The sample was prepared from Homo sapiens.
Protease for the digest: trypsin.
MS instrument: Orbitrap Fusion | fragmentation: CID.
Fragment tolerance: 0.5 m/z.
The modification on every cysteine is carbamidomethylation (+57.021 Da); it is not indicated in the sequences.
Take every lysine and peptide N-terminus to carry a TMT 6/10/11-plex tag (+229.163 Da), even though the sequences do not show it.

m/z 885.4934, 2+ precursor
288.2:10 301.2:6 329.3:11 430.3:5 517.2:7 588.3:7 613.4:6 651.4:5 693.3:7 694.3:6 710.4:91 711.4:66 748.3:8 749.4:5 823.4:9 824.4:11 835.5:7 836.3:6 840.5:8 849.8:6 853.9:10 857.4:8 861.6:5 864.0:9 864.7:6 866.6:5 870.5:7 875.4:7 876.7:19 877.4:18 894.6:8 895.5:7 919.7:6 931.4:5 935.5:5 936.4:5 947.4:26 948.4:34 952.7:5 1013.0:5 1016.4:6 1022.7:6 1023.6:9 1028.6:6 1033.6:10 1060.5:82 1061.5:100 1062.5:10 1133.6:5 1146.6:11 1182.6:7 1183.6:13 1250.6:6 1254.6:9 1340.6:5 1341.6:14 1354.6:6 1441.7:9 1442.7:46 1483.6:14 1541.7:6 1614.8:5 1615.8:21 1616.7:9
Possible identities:
1) VTSACQALPPVELR - confident, 99%
Molecular formula: C74[13C]4H133N20[15N]O23S | Calculated mass: 1768.9708 Da | Explained intensity: 37% | Source protein: Tensin-2 (TNS2, Q63HR2) | Organism: Homo sapiens | Order not shown by the fragments: V11-E12, L13-R14
Interpreted peaks: y2 +LR = 288.2, y5 +PVE = 613.4, y6 +P = 710.4, y7 +L = 823.4, y8 +A = 894.6, y9 +Q = 1022.7, y10 +C = 1182.6, y12 +SA = 1340.6, y13 +T = 1441.7, b1 +V = 329.3, b2 +T = 430.3, b3 +S = 517.2, b4 +A = 588.3, b5 +C = 748.3, b7 +QA = 947.4, b8 +L = 1060.5, b10 +PP = 1254.6, y6-NH3 = 693.3, a1 = 301.2, precursor-H2O²⁺ = 876.7